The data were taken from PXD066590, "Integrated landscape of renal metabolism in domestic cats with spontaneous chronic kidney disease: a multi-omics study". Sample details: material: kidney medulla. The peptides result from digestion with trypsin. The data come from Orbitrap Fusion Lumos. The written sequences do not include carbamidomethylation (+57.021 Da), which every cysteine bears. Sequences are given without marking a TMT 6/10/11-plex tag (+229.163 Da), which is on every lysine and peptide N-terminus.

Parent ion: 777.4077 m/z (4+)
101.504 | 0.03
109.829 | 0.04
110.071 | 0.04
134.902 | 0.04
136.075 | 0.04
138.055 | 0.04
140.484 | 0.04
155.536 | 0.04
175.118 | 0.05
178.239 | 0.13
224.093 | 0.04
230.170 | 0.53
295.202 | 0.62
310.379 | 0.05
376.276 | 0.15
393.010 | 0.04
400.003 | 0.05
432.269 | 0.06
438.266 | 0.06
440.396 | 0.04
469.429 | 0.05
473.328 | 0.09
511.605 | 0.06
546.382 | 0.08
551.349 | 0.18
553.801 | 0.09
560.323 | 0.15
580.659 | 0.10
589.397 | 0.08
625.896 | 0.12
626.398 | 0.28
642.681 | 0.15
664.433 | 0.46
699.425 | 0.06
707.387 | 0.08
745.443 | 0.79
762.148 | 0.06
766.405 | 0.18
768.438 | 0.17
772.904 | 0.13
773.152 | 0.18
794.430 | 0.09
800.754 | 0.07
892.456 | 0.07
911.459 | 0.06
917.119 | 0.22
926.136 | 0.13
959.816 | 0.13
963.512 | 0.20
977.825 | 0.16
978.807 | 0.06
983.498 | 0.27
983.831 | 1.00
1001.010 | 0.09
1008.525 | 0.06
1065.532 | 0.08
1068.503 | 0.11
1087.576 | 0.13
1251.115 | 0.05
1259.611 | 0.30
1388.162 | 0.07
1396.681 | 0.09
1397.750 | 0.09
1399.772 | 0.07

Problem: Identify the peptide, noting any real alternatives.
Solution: TTQFSCNLGEKFEETTADGRK
Probability: 99%

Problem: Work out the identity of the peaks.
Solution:
mz,ion
230.170,whole tag
295.202,y3^2
376.276,y1
432.269,b2
553.801,y8^2
560.323,b3
580.659,y11^3
589.397,y3
642.681,y13^3
707.387,b4
772.904,p-18^4
773.152,p-17^4
794.430,b5
800.754,y17^3
892.456,y19^3
926.136,y20^3
963.512,y13^2
1001.010,b13^2
1065.532,b14^2
1068.503,b7
1259.611,b18^2

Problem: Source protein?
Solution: Fatty acid binding protein 5 (A0ABI7W789), residues 257 to 277 (not unique: other genes encoding it, 7).

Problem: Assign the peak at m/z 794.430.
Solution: The peak at m/z 794.430 is the ion b5, which here means the first 5 residues (TTQFS), charge 1+.

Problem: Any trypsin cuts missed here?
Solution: 2 missed: after K11 and R20.

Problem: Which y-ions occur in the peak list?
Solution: y1, y3, y8, y11, y13, y17, y19 and y20.